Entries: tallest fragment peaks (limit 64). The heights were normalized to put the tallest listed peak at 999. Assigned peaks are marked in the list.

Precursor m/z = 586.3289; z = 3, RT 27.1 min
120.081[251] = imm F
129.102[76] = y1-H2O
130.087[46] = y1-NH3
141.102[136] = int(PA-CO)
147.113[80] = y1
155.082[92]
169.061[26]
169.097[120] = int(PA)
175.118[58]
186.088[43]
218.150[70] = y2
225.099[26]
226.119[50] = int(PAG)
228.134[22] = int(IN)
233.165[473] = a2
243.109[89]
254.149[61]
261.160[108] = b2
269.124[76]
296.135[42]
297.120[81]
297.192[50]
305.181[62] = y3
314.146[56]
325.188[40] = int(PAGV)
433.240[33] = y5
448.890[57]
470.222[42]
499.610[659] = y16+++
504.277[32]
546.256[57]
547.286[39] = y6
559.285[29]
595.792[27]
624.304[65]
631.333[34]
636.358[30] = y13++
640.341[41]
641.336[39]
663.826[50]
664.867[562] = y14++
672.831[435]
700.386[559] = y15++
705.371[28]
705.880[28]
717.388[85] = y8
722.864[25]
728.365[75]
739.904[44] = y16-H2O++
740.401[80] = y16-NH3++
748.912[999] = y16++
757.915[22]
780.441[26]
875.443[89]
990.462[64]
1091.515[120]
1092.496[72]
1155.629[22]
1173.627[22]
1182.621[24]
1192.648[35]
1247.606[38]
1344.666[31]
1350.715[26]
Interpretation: FIPAGVAIRDGINGASAK
Conf.: almost certain, 99%
Other contenders: none found
Molecular formula: C78H129N23O23
Theoretical neutral mass: 1755.9632 Da
Precursor error: +1.0 ppm
Intensity explained: 66%
Bond coverage: 10 of 17
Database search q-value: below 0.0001
Protein: Sulfatase (Amuc_0121, B2ULS2)
Residues: 450-467
Organism: Akkermansia muciniphila
Measured neutral mass: 1755.965 Da
Order not fixed by the main ion series: F1-I2, V6-D10, G11-I12, G14-A15
Probable second peptide in the scan: ANGAVPGVTDFSHTLDR (3+), giving 175.118 y1; 186.088 b2; 243.109 b3; 314.146 b4; 504.277 y4; 641.336 y5; 728.365 y6; 875.443 y7; 990.462 y8; 1091.515 y9; 1247.606 y11

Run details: Sample organism: Akkermansia muciniphila ATCC BAA-835. The digesting enzyme was trypsin. The instrument in this experiment was Orbitrap Exploris 480; ions were fragmented by HCD.